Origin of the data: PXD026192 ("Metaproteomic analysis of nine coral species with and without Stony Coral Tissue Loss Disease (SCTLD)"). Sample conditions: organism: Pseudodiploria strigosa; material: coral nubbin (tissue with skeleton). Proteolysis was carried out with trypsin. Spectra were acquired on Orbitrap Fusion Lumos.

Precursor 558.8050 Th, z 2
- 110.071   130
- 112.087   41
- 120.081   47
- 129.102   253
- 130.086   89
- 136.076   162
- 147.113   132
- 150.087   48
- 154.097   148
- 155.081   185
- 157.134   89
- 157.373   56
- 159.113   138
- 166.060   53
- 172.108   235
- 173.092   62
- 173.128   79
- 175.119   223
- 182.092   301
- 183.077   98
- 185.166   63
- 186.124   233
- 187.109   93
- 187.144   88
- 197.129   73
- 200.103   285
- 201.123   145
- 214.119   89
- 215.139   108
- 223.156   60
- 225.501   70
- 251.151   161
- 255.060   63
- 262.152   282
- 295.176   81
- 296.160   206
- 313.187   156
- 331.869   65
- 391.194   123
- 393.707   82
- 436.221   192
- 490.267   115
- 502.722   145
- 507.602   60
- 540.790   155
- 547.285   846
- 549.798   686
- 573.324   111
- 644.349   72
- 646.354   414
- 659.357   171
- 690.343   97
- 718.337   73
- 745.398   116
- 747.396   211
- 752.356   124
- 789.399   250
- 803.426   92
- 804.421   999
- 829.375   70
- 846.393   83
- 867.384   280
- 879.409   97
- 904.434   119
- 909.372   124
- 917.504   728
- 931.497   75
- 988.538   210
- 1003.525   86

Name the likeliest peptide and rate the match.
QALGTVGVESR (firm)

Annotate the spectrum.
112.09 imm(R-NH3)
172.11 a2+
173.13 internal-TV-CO
175.12 y1+
182.09 b2-H2O+
183.08 b2-NH3+
200.10 b2+
201.12 internal-TV
262.15 y2+
295.18 b3-H2O+
296.16 b3-NH3+
313.19 b3+
391.19 y3+
393.71 y8-H2O++
490.27 y4+
547.29 y5+
549.80 p-H2O++
646.35 y6+
747.40 y7+
804.42 y8+
917.50 y9+
988.54 y10+

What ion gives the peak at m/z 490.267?
m/z 490.267 corresponds to y4+, i.e. the last 4 residues (VESR), charge 1+.